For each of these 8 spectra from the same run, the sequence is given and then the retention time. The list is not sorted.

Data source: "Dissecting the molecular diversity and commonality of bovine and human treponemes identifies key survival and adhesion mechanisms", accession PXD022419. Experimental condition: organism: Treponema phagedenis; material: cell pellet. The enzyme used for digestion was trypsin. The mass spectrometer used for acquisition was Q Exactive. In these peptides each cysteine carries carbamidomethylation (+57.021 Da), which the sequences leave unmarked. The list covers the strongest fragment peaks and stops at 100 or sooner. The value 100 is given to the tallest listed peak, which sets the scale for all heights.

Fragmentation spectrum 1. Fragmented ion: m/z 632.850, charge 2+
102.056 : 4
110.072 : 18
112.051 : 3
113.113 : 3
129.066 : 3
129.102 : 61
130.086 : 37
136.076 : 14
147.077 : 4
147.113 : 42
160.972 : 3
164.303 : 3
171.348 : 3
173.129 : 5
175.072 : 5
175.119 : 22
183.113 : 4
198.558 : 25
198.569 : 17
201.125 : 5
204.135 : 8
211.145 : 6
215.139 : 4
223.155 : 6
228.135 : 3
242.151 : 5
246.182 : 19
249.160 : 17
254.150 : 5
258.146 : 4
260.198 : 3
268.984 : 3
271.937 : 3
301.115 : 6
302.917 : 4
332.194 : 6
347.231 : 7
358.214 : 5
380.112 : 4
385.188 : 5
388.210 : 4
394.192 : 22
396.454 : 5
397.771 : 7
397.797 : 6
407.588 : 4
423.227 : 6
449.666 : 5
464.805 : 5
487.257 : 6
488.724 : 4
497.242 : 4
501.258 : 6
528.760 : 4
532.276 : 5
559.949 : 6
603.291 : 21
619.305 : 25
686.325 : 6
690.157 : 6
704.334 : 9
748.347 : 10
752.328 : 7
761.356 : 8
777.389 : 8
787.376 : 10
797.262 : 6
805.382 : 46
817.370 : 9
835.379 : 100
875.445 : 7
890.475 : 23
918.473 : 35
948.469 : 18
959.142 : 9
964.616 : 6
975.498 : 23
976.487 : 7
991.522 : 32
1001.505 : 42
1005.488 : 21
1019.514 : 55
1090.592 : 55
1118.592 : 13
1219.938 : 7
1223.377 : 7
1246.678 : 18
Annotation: 102.056 is immonium E; 129.102 is y1-H2O+; 130.086 is y1-NH3+; 136.076 is immonium Y; 147.113 is y1+; 246.182 is y2+; 347.231 is y3+; 394.192 is b7-H2O++; 501.258 is b9-H2O++; 603.291 is b5+; 686.325 is b6-H2O+; 704.334 is b6+; 777.389 is a7+; 787.376 is b7-H2O+; 805.382 is b7+; 890.475 is a8+; 918.473 is b8+; 991.522 is a9+; 1001.505 is b9-H2O+; 1019.514 is b9+; 1090.592 is y10-H2O+; 1118.592 is b10+
Possible identities:
1. RGPYETTLTVK (prob. 0.99)
Recorded at 29.9 min

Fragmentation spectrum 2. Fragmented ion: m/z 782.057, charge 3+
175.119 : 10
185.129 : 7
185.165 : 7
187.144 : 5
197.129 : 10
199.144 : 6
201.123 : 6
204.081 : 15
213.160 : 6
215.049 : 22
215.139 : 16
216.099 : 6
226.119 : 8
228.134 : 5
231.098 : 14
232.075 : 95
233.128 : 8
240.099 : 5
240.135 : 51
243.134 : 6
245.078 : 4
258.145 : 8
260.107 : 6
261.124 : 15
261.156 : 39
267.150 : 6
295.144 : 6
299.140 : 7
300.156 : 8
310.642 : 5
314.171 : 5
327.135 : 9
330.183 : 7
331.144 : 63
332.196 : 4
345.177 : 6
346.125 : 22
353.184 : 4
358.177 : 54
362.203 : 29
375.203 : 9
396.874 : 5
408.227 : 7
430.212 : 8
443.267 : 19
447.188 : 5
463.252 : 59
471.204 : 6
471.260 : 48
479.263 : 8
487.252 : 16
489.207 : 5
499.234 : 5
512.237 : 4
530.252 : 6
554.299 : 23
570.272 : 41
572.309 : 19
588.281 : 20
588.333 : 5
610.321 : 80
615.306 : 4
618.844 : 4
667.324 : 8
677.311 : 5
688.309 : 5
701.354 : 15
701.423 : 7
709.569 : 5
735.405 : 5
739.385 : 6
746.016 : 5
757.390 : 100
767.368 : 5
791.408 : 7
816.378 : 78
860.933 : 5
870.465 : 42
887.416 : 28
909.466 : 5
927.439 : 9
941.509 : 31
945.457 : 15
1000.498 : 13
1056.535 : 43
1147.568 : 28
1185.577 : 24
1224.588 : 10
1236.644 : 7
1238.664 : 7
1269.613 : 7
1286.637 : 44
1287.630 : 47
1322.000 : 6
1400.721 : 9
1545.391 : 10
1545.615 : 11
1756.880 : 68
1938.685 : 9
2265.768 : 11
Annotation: 185.129 is internal AL; 187.144 is internal IT-CO; 197.129 is internal IT-H2O; 199.144 is internal VV; 204.081 is a2+; 215.139 is internal IT; 216.099 is internal TN; 231.098 is internal TE; 232.075 is b2+; 233.128 is internal PY-CO; 240.135 is internal VGT-H2O; 245.078 is internal ED; 258.145 is internal VGT; 260.107 is internal CV; 261.124 is internal PY; 261.156 is y2+; 267.150 is internal FF-CO; 295.144 is internal FF; 300.156 is internal DAL; 331.144 is b3+; 332.196 is internal ALF; 345.177 is y3-NH3+; 346.125 is internal TED; 353.184 is internal GTPP; 358.177 is internal PPY; 362.203 is y3+; 408.227 is internal LFF; 430.212 is b4+; 463.252 is y4+; 471.260 is y8++; 479.263 is internal ALFF; 570.272 is b6-H2O+; 572.309 is internal PPYIT; 588.281 is b6+; 610.321 is y5+; 667.324 is b7-H2O+; 701.354 is internal PPYITE; 739.385 is y6-H2O+; 757.390 is y6+; 870.465 is y7+; 927.439 is b9-H2O+; 941.509 is y8+; 945.457 is b9+; 1056.535 is y9+; 1185.577 is y10+; 1286.637 is y11+; 1287.630 is y11+ M+1; 1756.880 is y15+
Possible identities:
1. ACVVGTPPYITEDALFFTTNK (prob. 0.99)
Recorded at 72.3 min

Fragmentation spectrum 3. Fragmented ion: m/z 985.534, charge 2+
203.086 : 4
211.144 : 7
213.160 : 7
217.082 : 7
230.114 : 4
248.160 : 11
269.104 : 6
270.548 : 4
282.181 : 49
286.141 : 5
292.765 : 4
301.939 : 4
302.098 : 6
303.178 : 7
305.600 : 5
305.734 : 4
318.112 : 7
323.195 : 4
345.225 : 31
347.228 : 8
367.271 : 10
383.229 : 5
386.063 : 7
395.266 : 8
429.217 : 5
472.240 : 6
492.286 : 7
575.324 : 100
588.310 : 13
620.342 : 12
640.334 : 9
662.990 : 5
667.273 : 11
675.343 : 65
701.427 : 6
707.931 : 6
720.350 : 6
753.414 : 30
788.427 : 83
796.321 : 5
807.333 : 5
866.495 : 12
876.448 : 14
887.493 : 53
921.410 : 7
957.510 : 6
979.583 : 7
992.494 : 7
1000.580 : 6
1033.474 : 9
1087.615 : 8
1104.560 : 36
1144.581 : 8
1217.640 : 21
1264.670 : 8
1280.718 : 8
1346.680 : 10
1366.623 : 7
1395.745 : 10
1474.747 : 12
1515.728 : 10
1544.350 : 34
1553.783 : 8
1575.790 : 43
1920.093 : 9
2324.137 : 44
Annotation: 211.144 is b2+; 248.160 is y2+; 282.181 is b3+; 347.228 is y3+; 367.271 is a4+; 383.229 is internal PAIT; 395.266 is b4+; 429.217 is internal PMVT; 472.240 is internal ITQE; 575.324 is y5+; 640.334 is internal PAITQE; 753.414 is b7+; 866.495 is b8+; 876.448 is y8+; 979.583 is b9+; 1104.560 is y10+; 1217.640 is y11+; 1280.718 is b12+; 1346.680 is y12+; 1395.745 is b13+; 1474.747 is y13+; 1575.790 is y14+
Possible identities:
1. IPAITQEIIDSVDPMVTK (prob. 0.99)
Recorded at 79.3 min

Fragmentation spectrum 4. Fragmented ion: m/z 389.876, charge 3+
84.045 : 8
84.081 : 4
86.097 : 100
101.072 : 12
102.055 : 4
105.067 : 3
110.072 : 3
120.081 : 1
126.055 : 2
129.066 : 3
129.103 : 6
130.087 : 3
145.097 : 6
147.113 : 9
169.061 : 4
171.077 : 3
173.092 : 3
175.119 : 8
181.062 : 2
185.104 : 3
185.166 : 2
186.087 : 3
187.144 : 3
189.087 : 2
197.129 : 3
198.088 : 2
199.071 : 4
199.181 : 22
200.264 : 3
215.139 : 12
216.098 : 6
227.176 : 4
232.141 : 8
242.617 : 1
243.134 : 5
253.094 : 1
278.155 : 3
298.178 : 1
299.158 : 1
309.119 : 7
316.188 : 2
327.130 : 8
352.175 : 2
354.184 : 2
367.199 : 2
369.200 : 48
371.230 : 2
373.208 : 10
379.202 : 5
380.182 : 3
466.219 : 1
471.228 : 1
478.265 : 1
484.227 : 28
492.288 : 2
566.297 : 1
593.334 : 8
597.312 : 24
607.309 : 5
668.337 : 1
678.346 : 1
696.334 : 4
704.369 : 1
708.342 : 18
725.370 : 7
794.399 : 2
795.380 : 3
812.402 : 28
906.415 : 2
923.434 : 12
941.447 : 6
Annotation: 84.045 is immonium E-H2O; 86.097 is immonium L/I; 101.072 is immonium Q; 102.055 is immonium E; 110.072 is immonium H; 175.119 is y1+; 185.104 is y3++; 198.088 is internal SQ-H2O; 199.181 is a2+; 215.139 is internal IE-CO; 216.098 is internal SQ; 227.176 is b2+; 232.141 is y2+; 242.617 is y4++; 243.134 is internal IE; 253.094 is internal DH; 299.158 is y5++; 352.175 is y3-NH3+; 354.184 is y6-H2O++; 369.200 is y3+; 466.219 is y4-H2O+; 471.228 is y8++; 484.227 is y4+; 597.312 is y5+; 708.342 is y6-NH3+; 725.370 is y6+; 794.399 is y7-H2O+; 795.380 is y7-NH3+; 812.402 is y7+; 923.434 is y8-H2O+; 941.447 is y8+
Possible identities:
1. IIESQIDHGR (prob. 0.99)
Recorded at 22.8 min

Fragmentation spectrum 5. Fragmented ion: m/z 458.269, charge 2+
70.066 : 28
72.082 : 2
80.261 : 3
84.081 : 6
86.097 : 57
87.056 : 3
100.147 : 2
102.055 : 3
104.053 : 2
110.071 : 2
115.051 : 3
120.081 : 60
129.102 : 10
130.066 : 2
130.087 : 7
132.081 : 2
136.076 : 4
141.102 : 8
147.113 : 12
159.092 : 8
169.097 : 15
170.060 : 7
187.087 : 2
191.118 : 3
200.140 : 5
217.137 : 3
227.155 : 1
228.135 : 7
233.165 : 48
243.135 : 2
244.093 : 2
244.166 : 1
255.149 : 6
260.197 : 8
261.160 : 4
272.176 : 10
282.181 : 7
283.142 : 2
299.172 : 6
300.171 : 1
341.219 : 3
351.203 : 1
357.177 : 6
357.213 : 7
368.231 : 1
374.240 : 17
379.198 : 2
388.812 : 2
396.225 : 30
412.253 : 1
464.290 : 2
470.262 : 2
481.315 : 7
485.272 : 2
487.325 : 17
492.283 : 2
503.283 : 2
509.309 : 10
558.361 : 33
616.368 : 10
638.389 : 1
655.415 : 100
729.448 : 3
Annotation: 84.081 is immonium K-NH3; 86.097 is immonium L/I; 87.056 is a2+; 102.055 is immonium E; 115.051 is b2+; 129.102 is y1-H2O+; 130.087 is y1-NH3+; 147.113 is y1+; 159.092 is immonium W; 244.093 is b3+; 260.197 is y2+; 357.177 is b4+; 470.262 is b5+; 655.415 is y5-NH3+
Possible identities:
1. GGEILWIK (prob. 0.98)
Recorded at 52.7 min

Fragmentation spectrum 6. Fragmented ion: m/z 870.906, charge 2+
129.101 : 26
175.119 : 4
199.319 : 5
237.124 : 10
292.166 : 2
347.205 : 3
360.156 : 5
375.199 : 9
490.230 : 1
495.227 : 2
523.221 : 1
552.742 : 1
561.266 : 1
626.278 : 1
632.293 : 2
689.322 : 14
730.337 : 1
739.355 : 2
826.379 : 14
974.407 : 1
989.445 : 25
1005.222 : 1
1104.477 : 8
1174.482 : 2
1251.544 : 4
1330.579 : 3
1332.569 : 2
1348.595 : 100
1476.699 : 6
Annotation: 175.119 is y1+; 237.124 is a2+; 292.166 is internal YK; 360.156 is internal PFD; 375.199 is y3+; 490.230 is y4+; 495.227 is y9++; 523.221 is internal PFDY; 552.742 is y10++; 561.266 is y5+; 626.278 is y11++; 632.293 is y6+; 689.322 is y7+; 730.337 is y13-NH3++; 826.379 is y8+; 989.445 is y9+; 1104.477 is y10+; 1251.544 is y11+; 1330.579 is y12-H2O+; 1348.595 is y12+; 1476.699 is y13+
Possible identities:
1. TYKPFDYHGAADAER (prob. 0.99)
Recorded at 32.5 min

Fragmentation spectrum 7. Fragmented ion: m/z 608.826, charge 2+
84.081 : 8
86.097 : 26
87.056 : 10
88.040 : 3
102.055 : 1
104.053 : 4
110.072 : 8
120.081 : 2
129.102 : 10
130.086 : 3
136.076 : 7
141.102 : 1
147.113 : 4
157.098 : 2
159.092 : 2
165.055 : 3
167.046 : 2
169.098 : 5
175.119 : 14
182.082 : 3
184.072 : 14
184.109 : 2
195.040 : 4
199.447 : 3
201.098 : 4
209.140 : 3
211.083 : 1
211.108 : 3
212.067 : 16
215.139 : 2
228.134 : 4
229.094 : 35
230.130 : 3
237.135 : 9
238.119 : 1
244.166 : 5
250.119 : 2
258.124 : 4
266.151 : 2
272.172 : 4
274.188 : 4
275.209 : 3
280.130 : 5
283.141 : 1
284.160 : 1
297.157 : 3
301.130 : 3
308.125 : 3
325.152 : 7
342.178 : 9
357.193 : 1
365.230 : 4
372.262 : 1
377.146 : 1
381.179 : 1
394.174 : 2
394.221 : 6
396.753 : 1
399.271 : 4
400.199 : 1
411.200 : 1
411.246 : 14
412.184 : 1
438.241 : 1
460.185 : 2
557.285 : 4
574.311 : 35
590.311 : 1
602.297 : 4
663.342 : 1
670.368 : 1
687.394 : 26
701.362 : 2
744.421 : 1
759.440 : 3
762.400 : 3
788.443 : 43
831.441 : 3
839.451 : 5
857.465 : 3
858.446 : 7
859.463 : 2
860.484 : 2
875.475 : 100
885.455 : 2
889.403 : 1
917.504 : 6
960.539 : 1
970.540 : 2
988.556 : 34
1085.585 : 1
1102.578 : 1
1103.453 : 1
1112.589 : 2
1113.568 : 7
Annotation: 86.097 is immonium L/I; 87.056 is a1+; 110.072 is immonium H; 136.076 is immonium Y; 175.119 is y1+; 201.098 is a2+; 209.140 is internal HV-CO; 211.083 is b2-H2O+; 212.067 is b2-NH3+; 215.139 is internal TL; 228.134 is internal NL; 229.094 is b2+; 237.135 is internal HV; 274.188 is y2+; 301.130 is internal YH; 325.152 is b3-NH3+; 342.178 is b3+; 394.221 is y3-NH3+; 400.199 is internal YHV; 411.200 is b4-H2O+; 411.246 is y3+; 412.184 is b4-NH3+; 438.241 is y7++; 557.285 is y4-NH3+; 574.311 is y4+; 670.368 is y5-NH3+; 687.394 is y5+; 788.443 is y6+; 857.465 is y7-H2O+; 858.446 is y7-NH3+; 875.475 is y7+; 970.540 is y8-H2O+; 988.556 is y8+; 1085.585 is y9-NH3+
Possible identities:
1. NNLSTLYHVR (prob. 0.99)
Recorded at 35.0 min

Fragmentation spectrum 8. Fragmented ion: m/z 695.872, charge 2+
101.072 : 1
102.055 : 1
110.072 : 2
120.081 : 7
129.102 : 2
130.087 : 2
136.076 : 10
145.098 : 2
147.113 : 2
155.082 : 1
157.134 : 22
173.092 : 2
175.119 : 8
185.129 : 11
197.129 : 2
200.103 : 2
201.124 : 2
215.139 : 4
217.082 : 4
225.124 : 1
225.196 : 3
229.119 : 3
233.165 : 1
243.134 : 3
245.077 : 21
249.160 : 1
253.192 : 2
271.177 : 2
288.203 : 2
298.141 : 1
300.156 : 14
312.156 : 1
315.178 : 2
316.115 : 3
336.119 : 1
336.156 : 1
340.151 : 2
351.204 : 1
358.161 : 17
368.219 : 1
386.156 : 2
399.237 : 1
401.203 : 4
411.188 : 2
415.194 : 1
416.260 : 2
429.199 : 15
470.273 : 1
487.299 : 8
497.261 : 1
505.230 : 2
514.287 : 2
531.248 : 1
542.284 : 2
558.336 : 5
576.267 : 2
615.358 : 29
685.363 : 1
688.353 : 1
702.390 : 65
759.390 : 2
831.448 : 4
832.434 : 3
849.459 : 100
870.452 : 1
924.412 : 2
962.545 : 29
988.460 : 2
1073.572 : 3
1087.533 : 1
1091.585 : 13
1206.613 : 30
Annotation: 101.072 is immonium Q; 102.055 is immonium E; 120.081 is immonium F; 157.134 is a2+; 175.119 is y1+; 185.129 is b2+; 200.103 is internal AQ; 201.124 is internal ID-CO; 215.139 is internal EL-CO; 217.082 is internal DE-CO; 225.124 is internal EL-H2O; 229.119 is internal ID; 243.134 is internal EL; 245.077 is internal DE; 271.177 is y2-NH3+; 288.203 is y2+; 300.156 is b3+; 340.151 is internal IDE-H2O; 358.161 is internal IDE; 399.237 is y3-NH3+; 401.203 is a4+; 411.188 is b4-H2O+; 416.260 is y3+; 429.199 is b4+; 470.273 is y4-NH3+; 487.299 is y4+; 505.230 is internal DELF; 514.287 is a5+; 542.284 is b5+; 558.336 is y5+; 615.358 is y6+; 685.363 is y7-NH3+; 702.390 is y7+; 831.448 is y8-H2O+; 832.434 is y8-NH3+; 849.459 is y8+; 962.545 is y9+; 1073.572 is y10-H2O+; 1091.585 is y10+; 1206.613 is y11+
Possible identities:
1. AIDELFSGAAQIR (prob. 0.99)
Recorded at 58.7 min